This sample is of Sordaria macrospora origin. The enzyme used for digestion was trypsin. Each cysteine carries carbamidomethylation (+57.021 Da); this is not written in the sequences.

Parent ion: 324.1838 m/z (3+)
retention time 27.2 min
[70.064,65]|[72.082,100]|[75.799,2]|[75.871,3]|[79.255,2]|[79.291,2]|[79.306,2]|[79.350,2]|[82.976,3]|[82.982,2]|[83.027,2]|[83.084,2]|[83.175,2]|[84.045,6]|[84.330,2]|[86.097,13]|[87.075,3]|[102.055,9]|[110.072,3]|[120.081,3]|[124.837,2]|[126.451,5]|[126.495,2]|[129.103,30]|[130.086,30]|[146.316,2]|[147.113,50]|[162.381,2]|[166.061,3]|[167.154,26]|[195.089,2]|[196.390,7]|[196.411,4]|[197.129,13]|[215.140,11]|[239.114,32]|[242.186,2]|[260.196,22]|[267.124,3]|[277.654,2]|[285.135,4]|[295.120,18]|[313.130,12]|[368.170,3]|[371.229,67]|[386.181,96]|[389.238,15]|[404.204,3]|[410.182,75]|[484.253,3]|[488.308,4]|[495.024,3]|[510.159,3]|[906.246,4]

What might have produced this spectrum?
{"THFPVEIK": 0.99}

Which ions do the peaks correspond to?
y1 = 147.11; y2 = 260.20; y3 = 389.24; y4 = 488.31; b2 = 239.11; b3 = 386.18; y1-H2O = 129.10; y1-NH3 = 130.09; y2-H2O = 242.19; y3-H2O = 371.23; b3-H2O = 368.17; internal PV = 197.13; internal HF = 285.14; immonium P = 70.06; immonium V = 72.08; immonium E-H2O = 84.05; immonium L/I = 86.10; immonium E = 102.06; immonium H = 110.07; immonium F = 120.08